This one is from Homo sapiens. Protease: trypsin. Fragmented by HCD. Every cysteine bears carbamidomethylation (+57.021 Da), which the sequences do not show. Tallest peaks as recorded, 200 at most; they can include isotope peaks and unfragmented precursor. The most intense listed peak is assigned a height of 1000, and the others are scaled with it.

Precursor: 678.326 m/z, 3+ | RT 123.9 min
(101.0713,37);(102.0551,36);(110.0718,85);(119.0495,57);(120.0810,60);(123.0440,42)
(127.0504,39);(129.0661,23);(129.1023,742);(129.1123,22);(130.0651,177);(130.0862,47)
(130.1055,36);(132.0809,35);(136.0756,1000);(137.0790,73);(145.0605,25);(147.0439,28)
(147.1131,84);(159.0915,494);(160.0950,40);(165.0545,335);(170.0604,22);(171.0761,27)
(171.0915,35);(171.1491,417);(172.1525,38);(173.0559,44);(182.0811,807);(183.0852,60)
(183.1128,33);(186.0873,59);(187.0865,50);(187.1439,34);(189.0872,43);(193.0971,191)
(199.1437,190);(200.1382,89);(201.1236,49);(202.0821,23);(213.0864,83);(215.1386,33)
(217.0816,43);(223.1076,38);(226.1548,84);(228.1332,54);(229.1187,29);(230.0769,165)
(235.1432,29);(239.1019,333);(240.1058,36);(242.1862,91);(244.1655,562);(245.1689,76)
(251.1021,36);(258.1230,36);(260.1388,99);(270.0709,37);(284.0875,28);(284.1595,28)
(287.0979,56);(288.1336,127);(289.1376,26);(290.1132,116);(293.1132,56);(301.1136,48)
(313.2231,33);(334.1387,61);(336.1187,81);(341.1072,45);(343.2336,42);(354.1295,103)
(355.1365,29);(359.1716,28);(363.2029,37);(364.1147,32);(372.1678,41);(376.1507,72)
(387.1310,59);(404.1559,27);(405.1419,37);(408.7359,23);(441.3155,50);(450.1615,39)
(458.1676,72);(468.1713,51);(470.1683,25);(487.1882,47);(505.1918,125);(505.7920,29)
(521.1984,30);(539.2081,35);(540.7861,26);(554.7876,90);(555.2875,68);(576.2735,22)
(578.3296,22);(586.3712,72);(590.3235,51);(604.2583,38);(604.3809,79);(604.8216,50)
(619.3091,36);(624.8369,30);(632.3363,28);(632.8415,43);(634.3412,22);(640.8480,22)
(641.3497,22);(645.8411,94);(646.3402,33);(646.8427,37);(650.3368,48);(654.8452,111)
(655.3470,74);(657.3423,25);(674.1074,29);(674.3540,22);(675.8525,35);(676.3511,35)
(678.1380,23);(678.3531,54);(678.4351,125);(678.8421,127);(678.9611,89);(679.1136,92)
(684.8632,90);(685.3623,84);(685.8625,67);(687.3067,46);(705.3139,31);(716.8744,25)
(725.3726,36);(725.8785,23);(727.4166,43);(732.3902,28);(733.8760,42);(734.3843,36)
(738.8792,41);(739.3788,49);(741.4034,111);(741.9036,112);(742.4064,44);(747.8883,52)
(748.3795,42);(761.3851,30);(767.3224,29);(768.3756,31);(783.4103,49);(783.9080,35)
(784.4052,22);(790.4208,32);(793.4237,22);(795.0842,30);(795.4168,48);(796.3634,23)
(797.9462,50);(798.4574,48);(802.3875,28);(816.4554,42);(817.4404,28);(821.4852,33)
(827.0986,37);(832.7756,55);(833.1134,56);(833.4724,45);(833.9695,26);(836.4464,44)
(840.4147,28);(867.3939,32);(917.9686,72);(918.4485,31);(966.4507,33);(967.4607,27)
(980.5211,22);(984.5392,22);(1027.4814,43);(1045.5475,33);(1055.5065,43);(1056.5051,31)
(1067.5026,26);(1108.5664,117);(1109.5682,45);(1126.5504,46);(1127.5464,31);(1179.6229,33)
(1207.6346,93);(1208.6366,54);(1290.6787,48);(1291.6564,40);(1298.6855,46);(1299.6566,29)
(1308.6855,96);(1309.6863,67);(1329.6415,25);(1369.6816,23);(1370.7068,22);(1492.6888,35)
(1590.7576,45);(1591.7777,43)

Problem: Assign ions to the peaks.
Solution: y1 +Y at 182.0811, y2 +G at 239.1019, y3 +D at 354.1295, y4 +N at 468.1713, y5 +A at 539.2081, b2 +IK at 242.1862, b3 +A at 313.2231, b4 +K at 441.3155, b5 +Y at 604.3809, b7 +PD at 816.4554, b7(2+) at 408.7359, b9 +YE at 1108.5664, b9(2+) at 554.7876, b10 +V at 1207.6346, b11 +T at 1308.6855, b11(2+) at 654.8452, b12(2+) +W at 747.8883, b13(2+) +A at 783.4103, y3-H2O at 336.1187, y4-H2O at 450.1615, y5-H2O at 521.1984, b5-H2O at 586.3712, b11-H2O at 1290.6787, b11-NH3 at 1291.6564, b11-H2O(2+) at 645.8411, b12-H2O(2+) at 738.8792, internal-NDG at 287.0979, internal-AND at 301.1136, internal-TWA at 359.1716, internal-AKY at 363.2029, internal-WAN at 372.1678, internal-YPD at 376.1507, internal-PDYE at 505.1918, internal-PDYEV at 604.2583, imm. E at 102.0551, imm. Y at 136.0756, imm. W at 159.0915, imm. Y iso1 at 137.0790, imm. W iso1 at 160.0950, y1 iso1 at 183.0852, y2 iso1 at 240.1058, y3 iso1 at 355.1365, b9(2+) iso1 at 555.2875, b11-H2O(2+) iso1 at 646.3402, b11-H2O(2+) iso2 at 646.8427, b11(2+) iso1 at 655.3470, b12-H2O(2+) iso1 at 739.3788, b13(2+) iso1 at 783.9080, b13(2+) iso2 at 784.4052, b9 iso1 at 1109.5682, b10 iso1 at 1208.6366, b11 iso1 at 1309.6863

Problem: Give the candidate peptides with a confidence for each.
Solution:
  IKAKYPDYEVTWANDGY | very strong, 99%